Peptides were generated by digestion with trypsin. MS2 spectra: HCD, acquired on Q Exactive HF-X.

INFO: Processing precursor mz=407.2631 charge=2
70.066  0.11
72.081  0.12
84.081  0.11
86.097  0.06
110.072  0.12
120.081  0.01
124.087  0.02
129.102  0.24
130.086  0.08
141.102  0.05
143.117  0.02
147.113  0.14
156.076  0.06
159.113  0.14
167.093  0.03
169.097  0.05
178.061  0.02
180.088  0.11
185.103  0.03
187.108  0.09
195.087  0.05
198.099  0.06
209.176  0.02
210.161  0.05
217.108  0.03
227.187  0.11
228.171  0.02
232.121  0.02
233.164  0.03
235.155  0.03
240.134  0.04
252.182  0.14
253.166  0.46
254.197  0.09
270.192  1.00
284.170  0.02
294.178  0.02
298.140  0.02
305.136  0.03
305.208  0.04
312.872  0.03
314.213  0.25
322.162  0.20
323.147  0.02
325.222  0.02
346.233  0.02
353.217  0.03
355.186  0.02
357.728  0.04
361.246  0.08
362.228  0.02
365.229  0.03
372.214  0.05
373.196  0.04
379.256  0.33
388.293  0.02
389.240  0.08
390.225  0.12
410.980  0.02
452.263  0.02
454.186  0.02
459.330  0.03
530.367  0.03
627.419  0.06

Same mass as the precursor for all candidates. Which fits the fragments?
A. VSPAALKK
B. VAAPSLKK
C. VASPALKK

Answer A: VSPAALKK.

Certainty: 99%
Peak identities: 314.213: y6++, 129.102: y1-H2O, 147.113: y1, 159.113: a2, 72.081: imm(V), 70.066: imm(P), 84.081: imm(K-NH3), 187.108: b2, 130.086: y1-NH3, 86.097: imm(L/I), 627.419: y6, 169.097: b2-H2O, 240.134: int PAA, 357.728: y7++, 530.367: y5, 459.330: y4, 353.217: int PAAL, 388.293: y3